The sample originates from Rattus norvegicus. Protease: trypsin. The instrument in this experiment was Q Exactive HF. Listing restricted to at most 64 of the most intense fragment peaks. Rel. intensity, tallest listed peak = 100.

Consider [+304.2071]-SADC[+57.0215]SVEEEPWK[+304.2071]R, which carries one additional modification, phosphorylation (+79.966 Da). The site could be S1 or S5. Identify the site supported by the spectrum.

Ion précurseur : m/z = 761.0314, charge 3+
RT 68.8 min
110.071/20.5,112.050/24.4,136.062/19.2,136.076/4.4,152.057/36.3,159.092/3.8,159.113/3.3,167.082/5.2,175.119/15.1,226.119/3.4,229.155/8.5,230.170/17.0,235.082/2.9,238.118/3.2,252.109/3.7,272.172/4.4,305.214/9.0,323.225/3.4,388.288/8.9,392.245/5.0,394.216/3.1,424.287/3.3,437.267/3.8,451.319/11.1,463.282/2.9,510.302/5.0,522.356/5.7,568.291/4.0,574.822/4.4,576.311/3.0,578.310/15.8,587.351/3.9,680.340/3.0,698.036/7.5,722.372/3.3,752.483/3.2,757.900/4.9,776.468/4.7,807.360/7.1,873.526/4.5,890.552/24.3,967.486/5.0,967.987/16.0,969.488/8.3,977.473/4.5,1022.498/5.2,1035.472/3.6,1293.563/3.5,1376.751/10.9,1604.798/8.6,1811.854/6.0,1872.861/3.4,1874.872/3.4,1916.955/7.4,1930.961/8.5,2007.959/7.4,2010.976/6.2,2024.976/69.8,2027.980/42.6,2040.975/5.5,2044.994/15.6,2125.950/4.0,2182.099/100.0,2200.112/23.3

Take b1 at 392.245, b2 at 463.282 and b3 at 578.310: this evidence fits S5 and not S1. The modification is on S5: [+304.2071]-SADC[+57.0215]S[+79.9663]VEEEPWK[+304.2071]R.

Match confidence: 0.99
Labelled peaks:
* 159.092 = imm W
* 175.119 = y1
* 305.214 = whole tag
* 392.245 = b1
* 437.267 = y4-17(2+)
* 463.282 = b2
* 510.302 = y5(2+)
* 574.822 = y6(2+)
* 578.310 = b3
* 776.468 = y3-17
* 807.360 = b5-98
* 873.526 = y4-17
* 890.552 = y4
* 1035.472 = b7-98
* 1293.563 = b9-98
* 1376.751 = y8